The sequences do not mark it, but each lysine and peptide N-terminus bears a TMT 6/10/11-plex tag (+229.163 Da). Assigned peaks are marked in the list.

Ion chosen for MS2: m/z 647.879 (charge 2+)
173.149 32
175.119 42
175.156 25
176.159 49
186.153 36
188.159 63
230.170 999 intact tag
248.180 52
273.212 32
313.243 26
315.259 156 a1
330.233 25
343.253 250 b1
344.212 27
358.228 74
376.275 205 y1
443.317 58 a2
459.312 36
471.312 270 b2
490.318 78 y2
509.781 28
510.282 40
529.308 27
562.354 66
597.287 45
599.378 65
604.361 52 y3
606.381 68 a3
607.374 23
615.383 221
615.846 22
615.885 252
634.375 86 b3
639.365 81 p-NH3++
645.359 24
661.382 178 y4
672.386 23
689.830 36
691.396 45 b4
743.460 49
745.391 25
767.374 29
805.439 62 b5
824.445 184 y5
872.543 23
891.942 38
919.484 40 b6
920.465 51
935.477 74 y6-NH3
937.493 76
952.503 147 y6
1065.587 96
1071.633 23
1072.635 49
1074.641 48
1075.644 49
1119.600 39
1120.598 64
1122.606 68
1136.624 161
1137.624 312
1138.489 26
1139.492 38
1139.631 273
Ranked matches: {"LQYGNNK": 0.99}
Modifications: only the fixed ones; Molecular formula: C52[13C]8H97N13[15N]2O16; Share of listed intensity explained: 51%; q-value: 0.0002; Stretches of unproven order: none

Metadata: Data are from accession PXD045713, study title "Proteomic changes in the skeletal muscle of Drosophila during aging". Material from Drosophila melanogaster was analysed. Sample details: run type: fraction series; strain: w1118; material: thorax (skeletal muscle), male; mixed conditions: age 1 week and 8 weeks; fraction: 1. The proteins were cleaved with trypsin. Fragmentation was carried out by HCD, with Orbitrap Fusion as the instrument.